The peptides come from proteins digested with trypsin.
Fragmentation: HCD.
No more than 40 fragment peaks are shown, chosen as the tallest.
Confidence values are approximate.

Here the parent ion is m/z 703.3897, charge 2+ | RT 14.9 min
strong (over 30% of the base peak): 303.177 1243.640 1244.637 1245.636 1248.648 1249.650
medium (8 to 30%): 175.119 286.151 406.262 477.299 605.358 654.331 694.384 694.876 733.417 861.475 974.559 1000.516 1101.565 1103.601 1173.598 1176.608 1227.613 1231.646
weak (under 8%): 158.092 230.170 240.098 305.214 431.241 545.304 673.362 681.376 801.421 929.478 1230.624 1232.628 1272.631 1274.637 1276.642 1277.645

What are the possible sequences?
  [TMTpro]-TAQQQLEQR, probability 0.99

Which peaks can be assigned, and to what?
y1	175.119
y2	303.177
y4	545.304
y5	673.362
y6	801.421
y7	929.478
y8	1000.516
b1	406.262
b2	477.299
b3	605.358
b4	733.417
b5	861.475
b6	974.559
b7	1103.601
y1-17	158.092
y2-17	286.151
precursor-18^2+	694.384
precursor-17^2+	694.876
tag ion	305.214

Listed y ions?
y1, y2, y4, y5, y6, y7 and y8.

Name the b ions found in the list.
b1, b2, b3, b4, b5, b6 and b7.